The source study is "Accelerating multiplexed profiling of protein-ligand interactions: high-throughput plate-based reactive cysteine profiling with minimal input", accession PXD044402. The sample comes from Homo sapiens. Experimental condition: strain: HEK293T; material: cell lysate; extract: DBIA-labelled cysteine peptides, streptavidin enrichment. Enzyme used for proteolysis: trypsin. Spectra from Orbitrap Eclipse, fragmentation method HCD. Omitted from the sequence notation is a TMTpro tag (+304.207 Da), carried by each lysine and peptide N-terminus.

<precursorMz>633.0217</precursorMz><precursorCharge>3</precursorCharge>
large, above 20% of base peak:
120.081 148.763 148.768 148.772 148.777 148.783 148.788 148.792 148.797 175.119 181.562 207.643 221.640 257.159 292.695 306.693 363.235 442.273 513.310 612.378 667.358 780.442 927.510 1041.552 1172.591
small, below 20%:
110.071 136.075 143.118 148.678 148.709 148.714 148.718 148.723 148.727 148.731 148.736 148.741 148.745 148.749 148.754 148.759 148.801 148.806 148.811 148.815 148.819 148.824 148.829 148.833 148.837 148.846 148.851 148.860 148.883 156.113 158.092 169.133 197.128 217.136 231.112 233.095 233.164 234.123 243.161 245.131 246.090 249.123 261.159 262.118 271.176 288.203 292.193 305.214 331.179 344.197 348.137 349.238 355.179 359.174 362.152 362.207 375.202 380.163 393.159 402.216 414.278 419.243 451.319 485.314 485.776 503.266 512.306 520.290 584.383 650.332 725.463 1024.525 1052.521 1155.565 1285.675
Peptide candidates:
#1 HAVLMNFLFTMLR [0.99]
Modified residues: only the fixed ones
Chemical formula: C82[13C]7H142N20[15N]2O19S2
Precursor error: -0.3 ppm
Bonds covered: 12 of 12
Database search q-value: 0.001
Protein match: Coatomer subunit gamma-1 (COPG1, Q9Y678)
Organism: Homo sapiens
Stretches of unproven order: none
Fragment assignments: b2+ (513.310), b1+ (442.273), b1++ (221.640), b2++ (257.159), b3++ (306.693), b3+ (612.378), y5+ (667.358), y6+ (780.442), b4++ (363.235), y8+ (1041.552), y7+ (927.510), y1+ (175.119), immonium F (120.081), y9+ (1172.591), b4+ (725.463), a1+ (414.278), y4+ (520.290), y2-NH3+ (271.176), internal LM-CO (217.136), internal MN (246.090), internal NF-CO (234.123), a2+ (485.314), immonium H (110.071), cleaved tag (305.214), a3+ (584.383), y10+ (1285.675), internal NF (262.118), internal FL (261.159), y8-NH3+ (1024.525), internal NFL (375.202), internal LFT (362.207), b6++ (485.776), internal MNF (393.159), y3+ (419.243), internal FTM-H2O (362.152), internal FL-CO (233.164), y1-NH3+ (158.092), internal FT-H2O (231.112), internal LMN (359.174), internal LM (245.131), internal FT (249.123), y5-NH3+ (650.332), y3-NH3+ (402.216), internal TM (233.095), y2+ (288.203), y9-NH3+ (1155.565), internal LFT-H2O (344.197), internal FTM (380.163), y4-NH3+ (503.266)